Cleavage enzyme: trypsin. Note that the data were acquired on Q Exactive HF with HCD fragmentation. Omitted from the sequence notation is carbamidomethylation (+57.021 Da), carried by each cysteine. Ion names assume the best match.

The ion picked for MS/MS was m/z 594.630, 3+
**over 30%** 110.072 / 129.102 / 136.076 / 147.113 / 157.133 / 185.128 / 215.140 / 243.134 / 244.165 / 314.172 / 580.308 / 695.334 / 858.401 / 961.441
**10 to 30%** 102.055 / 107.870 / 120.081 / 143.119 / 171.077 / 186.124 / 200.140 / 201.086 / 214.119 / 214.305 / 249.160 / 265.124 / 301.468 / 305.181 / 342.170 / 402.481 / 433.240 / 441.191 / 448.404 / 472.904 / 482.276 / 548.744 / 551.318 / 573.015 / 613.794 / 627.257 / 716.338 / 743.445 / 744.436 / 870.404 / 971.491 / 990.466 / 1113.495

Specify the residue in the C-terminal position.
The residue is lysine (K).

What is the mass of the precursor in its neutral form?
From (m/z − 1.00728) × 3 we get 1780.868 Da.

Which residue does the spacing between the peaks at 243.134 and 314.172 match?
Here the gap is 71.038, a match for alanine (A) with its residue mass of 71.037.

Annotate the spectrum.
147.113  y_1 +K
244.165  y_2 +P
482.276  y_4 +HT
870.404  y_7 +CID
1113.495  y_9 +NE
613.794  y_10²⁺ +L
243.134  b_2 +LE
314.172  b_3 +A
129.102  y_1-H2O
548.744  y_9-NH3²⁺
215.140  a_2
102.055  Imm-E
110.072  Imm-H

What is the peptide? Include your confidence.
* LEALELNECIDHTPK (0.99)